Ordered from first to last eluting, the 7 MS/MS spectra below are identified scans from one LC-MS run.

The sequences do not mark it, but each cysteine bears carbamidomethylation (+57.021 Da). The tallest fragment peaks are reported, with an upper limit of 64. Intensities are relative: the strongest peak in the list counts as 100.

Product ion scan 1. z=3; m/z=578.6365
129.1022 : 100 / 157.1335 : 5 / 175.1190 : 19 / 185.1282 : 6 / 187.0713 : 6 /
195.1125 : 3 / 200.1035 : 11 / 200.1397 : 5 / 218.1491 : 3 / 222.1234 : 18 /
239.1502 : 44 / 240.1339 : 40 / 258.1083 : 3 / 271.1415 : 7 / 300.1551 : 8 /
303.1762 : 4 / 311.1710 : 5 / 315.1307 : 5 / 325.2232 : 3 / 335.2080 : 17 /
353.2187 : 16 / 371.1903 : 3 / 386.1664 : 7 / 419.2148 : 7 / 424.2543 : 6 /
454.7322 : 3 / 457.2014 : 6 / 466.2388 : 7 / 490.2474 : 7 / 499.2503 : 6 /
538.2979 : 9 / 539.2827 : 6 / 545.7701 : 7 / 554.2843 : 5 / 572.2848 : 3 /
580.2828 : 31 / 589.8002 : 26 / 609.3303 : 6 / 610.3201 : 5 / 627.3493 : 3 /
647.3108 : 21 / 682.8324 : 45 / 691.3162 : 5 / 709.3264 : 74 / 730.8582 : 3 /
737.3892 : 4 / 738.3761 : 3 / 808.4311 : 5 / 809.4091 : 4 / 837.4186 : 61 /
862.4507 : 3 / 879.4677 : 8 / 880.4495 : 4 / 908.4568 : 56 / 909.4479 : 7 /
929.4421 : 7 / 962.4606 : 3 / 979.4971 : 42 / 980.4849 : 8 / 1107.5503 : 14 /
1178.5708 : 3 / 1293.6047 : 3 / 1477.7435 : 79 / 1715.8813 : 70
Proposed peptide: QKLADAQAAKENYQR - 99%
Peaks accounted for: 175.1190 y1; 303.1762 y2; 466.2388 y3; 580.2828 y4; 709.3264 y5; 837.4186 y6; 419.2148 y6++; 908.4568 y7; 454.7322 y7++; 979.4971 y8; 490.2474 y8++; 1107.5503 y9; 554.2843 y9++; 1178.5708 y10; 589.8002 y10++; 1293.6047 y11; 647.3108 y11++; 682.8324 y12++; 1477.7435 y13; 627.3493 b6; 691.3162 y5-H2O; 962.4606 y8-NH3; 545.7701 y9-NH3++; 730.8582 y13-NH3++; 239.1502 b2-H2O; 240.1339 b2-NH3; 353.2187 b3-NH3; 424.2543 b4-NH3; 538.2979 b5-H2O; 539.2827 b5-NH3; 609.3303 b6-H2O; 610.3201 b6-NH3; 737.3892 b7-H2O; 738.3761 b7-NH3; 808.4311 b8-H2O; 809.4091 b8-NH3; 879.4677 b9-H2O; 880.4495 b9-NH3; 157.1335 internal-LA-CO; 185.1282 internal-LA; 187.0713 internal-AD; 200.1035 internal-AQ; 200.1397 internal-AK; 258.1083 internal-ADA; 271.1415 internal-AQA; 300.1551 internal-LAD; 315.1307 internal-DAQ; 371.1903 internal-LADA; 386.1664 internal-ADAQ

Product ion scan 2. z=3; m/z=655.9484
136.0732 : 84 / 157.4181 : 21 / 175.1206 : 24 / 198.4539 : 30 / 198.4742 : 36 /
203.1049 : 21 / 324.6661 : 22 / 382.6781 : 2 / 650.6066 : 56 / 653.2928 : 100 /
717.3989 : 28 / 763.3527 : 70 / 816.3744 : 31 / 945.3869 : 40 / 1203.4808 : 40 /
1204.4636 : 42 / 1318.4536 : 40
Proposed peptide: RYGRDDEEEYGGGGYSR - 90%
Peaks accounted for: 175.1206 y1; 653.2928 y7; 816.3744 y8; 1203.4808 y11; 324.6661 b5++; 763.3527 b6; 136.0732 imm. Y

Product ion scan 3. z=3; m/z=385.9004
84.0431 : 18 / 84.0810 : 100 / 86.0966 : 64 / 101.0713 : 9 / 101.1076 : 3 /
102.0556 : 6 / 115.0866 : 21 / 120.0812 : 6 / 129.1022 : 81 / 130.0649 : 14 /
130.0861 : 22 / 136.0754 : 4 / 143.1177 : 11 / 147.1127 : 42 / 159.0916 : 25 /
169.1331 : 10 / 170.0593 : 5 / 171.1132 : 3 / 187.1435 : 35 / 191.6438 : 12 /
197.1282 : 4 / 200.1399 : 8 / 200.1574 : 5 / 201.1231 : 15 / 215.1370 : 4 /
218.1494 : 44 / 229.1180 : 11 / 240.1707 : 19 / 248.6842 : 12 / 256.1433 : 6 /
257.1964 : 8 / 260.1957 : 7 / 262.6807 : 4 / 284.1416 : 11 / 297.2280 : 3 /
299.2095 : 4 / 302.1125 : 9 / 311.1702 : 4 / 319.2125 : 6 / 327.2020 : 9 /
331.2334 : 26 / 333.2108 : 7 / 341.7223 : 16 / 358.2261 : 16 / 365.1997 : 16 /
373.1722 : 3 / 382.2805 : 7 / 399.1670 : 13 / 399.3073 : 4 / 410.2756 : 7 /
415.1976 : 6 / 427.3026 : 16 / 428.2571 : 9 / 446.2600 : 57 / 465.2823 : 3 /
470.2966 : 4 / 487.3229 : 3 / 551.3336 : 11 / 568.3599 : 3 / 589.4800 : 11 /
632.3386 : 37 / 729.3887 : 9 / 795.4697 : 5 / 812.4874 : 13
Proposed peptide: KKGLPWDIAK - 99%
Peaks accounted for: 147.1127 y1; 218.1494 y2; 331.2334 y3; 446.2600 y4; 632.3386 y5; 729.3887 y6; 365.1997 y6++; 257.1964 b2; 129.1022 b2++; 427.3026 b4; 262.6807 b5++; 130.0861 y1-NH3; 200.1399 y2-H2O; 201.1231 y2-NH3; 240.1707 b2-NH3; 410.2756 b4-NH3; 101.1076 a1; 399.3073 a4; 143.1177 internal-GL-CO; 171.1132 internal-GL; 229.1180 internal-DI; 299.2095 internal-KGL; 302.1125 internal-WD; 399.1670 internal-PWD; 415.1976 internal-WDI; 84.0810 imm. K-NH3; 86.0966 imm. L/I; 159.0916 imm. W

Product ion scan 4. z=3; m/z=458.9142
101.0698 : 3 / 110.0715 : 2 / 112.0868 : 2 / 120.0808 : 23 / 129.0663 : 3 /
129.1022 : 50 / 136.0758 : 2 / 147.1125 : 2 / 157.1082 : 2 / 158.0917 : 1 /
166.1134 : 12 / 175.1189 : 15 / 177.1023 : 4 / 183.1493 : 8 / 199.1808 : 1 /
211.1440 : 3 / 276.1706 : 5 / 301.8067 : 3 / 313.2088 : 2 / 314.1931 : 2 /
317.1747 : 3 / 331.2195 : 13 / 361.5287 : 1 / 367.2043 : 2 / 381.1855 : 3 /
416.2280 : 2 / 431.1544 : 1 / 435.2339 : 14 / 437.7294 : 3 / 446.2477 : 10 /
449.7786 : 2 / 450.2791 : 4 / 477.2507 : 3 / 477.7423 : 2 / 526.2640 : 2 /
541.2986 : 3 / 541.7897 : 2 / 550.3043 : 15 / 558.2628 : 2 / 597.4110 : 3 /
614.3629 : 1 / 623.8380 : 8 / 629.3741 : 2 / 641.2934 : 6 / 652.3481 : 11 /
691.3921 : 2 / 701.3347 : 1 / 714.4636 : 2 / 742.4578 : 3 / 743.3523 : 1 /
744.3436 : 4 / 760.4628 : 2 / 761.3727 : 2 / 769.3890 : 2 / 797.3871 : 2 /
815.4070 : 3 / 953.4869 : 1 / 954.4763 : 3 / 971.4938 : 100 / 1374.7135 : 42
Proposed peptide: AGFKPIWEDRR - 99%
Peaks accounted for: 175.1189 y1; 331.2195 y2; 166.1134 y2++; 446.2477 y3; 761.3727 y5; 381.1855 y5++; 437.7294 y6++; 971.4938 y7; 550.3043 y8++; 367.2043 y8+++; 623.8380 y9++; 416.2280 y9+++; 652.3481 y10++; 435.2339 y10+++; 129.0663 b2; 614.3629 b6; 157.1082 y1-H2O; 158.0917 y1-NH3; 313.2088 y2-H2O; 314.1931 y2-NH3; 558.2628 y4-NH3; 743.3523 y5-H2O; 744.3436 y5-NH3; 953.4869 y7-H2O; 954.4763 y7-NH3; 477.2507 y7-H2O++; 477.7423 y7-NH3++; 541.2986 y8-H2O++; 541.7897 y8-NH3++; 101.0698 a2; 183.1493 internal-PI-CO; 211.1440 internal-PI; 276.1706 internal-FK; 431.1544 internal-WED; 526.2640 internal-PIWE; 641.2934 internal-PIWED; 112.0868 imm. R-NH3; 120.0808 imm. F

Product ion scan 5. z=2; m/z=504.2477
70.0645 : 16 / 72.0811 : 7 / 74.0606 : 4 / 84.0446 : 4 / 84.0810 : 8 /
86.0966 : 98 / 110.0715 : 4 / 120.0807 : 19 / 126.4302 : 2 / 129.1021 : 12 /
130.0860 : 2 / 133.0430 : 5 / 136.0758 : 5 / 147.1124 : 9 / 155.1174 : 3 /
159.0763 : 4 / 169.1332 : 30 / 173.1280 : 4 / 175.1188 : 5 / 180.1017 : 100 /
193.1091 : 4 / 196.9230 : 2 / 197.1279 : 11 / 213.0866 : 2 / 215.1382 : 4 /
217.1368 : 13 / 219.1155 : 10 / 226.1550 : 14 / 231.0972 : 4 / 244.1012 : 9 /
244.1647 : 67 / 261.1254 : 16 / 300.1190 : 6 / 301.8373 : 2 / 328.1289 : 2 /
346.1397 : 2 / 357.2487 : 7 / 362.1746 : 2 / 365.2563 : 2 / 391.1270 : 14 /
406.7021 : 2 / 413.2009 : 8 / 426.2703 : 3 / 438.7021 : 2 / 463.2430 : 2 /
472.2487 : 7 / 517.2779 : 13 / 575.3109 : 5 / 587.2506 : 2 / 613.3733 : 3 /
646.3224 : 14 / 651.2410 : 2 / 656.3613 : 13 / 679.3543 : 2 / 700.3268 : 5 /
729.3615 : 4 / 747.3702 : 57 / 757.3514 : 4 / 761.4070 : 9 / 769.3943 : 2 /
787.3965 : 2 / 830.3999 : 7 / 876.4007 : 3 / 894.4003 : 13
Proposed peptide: LM[Oxidation]TECLPK - 99%
Peaks accounted for: 147.1124 y1; 244.1647 y2; 357.2487 y3; 517.2779 y4; 646.3224 y5; 747.3702 y6; 894.4003 y7; 261.1254 b2; 362.1746 b3; 651.2410 b5; 129.1021 y1-H2O; 130.0860 y1-NH3; 226.1550 y2-H2O; 729.3615 y6-H2O; 830.3999 y7-CH4SO; 876.4007 y7-H2O; 438.7021 y7-H2O++; 197.1279 b2-CH4SO; 587.2506 b5-CH4SO; 700.3268 b6-CH4SO; 472.2487 parent-CH4SO++; 213.0866 internal-TE-H2O; 231.0972 internal-TE; 391.1270 internal-TEC; 70.0645 imm. P; 74.0606 imm. T; 84.0446 imm. E-H2O; 84.0810 imm. K-NH3; 86.0966 imm. L/I; 133.0430 imm. C(cam)

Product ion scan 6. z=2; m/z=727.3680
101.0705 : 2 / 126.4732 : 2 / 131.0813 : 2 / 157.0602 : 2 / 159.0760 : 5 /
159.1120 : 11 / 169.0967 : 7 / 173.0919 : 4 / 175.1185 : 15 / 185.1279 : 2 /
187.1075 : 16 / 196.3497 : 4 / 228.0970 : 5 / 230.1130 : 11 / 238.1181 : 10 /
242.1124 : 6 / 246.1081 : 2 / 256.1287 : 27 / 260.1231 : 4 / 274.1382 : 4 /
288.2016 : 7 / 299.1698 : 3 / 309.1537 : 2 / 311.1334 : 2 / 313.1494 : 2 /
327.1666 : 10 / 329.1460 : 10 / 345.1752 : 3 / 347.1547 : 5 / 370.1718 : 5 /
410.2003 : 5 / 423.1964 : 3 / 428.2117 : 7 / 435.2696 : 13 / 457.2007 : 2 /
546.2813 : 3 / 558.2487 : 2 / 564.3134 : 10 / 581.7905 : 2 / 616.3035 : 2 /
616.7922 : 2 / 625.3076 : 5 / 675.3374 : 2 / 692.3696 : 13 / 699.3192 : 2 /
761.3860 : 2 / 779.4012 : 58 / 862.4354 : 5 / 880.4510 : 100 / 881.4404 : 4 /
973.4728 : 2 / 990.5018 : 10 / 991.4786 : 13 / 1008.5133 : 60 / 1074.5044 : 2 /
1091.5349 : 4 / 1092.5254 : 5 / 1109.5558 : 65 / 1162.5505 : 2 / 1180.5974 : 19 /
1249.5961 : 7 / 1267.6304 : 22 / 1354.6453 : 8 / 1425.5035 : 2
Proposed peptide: VSSATQTSQEFLR - 99%
Peaks accounted for: 175.1185 y1; 288.2016 y2; 435.2696 y3; 564.3134 y4; 692.3696 y5; 779.4012 y6; 880.4510 y7; 1008.5133 y8; 1109.5558 y9; 1180.5974 y10; 1267.6304 y11; 1354.6453 y12; 187.1075 b2; 274.1382 b3; 345.1752 b4; 675.3374 b7; 761.3860 y6-H2O; 862.4354 y7-H2O; 990.5018 y8-H2O; 991.4786 y8-NH3; 1091.5349 y9-H2O; 1092.5254 y9-NH3; 546.2813 y9-H2O++; 581.7905 y10-H2O++; 625.3076 y11-H2O++; 169.0967 b2-H2O; 256.1287 b3-H2O; 327.1666 b4-H2O; 428.2117 b5-H2O; 159.1120 a2; 131.0813 internal-SA-CO; 159.0760 internal-SA; 173.0919 internal-AT; 228.0970 internal-SSA-H2O; 230.1130 internal-TQ; 242.1124 internal-SAT-H2O; 246.1081 internal-SSA; 260.1231 internal-SAT; 347.1547 internal-SSAT; 101.0705 imm. Q

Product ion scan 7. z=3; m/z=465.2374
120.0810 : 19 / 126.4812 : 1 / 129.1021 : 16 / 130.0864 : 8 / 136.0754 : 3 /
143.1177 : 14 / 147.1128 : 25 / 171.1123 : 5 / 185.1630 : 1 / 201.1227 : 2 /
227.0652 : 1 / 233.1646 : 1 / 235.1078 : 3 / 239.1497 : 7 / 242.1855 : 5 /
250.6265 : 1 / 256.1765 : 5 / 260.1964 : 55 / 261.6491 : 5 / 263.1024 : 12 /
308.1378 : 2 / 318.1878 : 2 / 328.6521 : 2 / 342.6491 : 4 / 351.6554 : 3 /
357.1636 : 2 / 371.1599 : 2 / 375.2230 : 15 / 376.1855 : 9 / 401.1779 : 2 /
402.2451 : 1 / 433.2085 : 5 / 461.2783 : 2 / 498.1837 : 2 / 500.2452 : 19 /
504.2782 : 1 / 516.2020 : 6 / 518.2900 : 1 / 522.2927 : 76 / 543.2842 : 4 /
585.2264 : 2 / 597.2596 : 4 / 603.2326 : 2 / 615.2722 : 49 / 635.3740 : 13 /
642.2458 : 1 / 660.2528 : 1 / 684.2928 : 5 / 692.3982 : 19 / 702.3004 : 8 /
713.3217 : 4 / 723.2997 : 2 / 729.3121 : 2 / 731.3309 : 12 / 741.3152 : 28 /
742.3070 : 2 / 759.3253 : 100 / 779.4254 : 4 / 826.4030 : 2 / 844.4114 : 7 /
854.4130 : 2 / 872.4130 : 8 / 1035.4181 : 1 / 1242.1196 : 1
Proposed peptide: VREDDSGIFDIK - 99%
Peaks accounted for: 147.1128 y1; 260.1964 y2; 375.2230 y3; 522.2927 y4; 261.6491 y4++; 635.3740 y5; 318.1878 y5++; 692.3982 y6; 779.4254 y7; 256.1765 b2; 500.2452 b4; 250.6265 b4++; 615.2722 b5; 308.1378 b5++; 702.3004 b6; 351.6554 b6++; 759.3253 b7; 872.4130 b8; 129.1021 y1-H2O; 130.0864 y1-NH3; 242.1855 y2-H2O; 504.2782 y4-H2O; 239.1497 b2-NH3; 597.2596 b5-H2O; 684.2928 b6-H2O; 342.6491 b6-H2O++; 741.3152 b7-H2O; 371.1599 b7-H2O++; 731.3309 a7; 844.4114 a8; 143.1177 internal-GI-CO; 171.1123 internal-GI; 235.1078 internal-FD-CO; 263.1024 internal-FD; 376.1855 internal-IFD; 401.1779 internal-RED; 433.2085 internal-GIFD; 516.2020 internal-REDD

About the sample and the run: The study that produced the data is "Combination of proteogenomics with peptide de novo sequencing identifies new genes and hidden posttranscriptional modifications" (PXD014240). The origin of the sample is Sordaria macrospora. Sample conditions: strain: R19027 (wild type); genotype: wild type; genome: PRJNA391581; material: mycelium; time: 7 days; medium: BMM liquid medium; method: trypsin digestion, pH 8. Proteins were subjected to digestion with trypsin.